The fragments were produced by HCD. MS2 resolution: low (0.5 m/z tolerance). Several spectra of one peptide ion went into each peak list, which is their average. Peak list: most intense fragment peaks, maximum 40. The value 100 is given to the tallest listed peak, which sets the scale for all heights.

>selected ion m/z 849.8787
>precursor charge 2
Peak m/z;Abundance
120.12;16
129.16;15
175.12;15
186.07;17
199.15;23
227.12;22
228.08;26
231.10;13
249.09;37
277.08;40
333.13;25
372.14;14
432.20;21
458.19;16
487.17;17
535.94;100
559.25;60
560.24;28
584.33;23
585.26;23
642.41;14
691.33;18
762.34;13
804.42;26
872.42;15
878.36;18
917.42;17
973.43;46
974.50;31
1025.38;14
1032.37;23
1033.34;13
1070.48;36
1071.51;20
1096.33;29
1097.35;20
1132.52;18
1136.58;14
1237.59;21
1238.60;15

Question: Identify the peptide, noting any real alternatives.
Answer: EFINVAM(+15.99)GM(+15.99)DPEWK - firm

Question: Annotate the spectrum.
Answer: y2+ 333.13 | y4+ 559.25 | y9+ 1096.33 | b2+ 277.08 | b11+ 1237.59 | y1-H2O+ 129.16 | b3-H2O+ 372.14 | b4-NH3+ 487.17 | a2+ 249.09 | b7-NH3+ or y6-NH3+ 804.42 | y7+ or b8+ 878.36 | y8+ or b9+ 1025.38 | imm(F) 120.12 | y4+ M+1 560.24 | y9+ M+1 1097.35 | b11+ M+1 1238.60

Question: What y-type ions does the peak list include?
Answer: y2, y4 and y9.

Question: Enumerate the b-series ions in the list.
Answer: b2 and b11.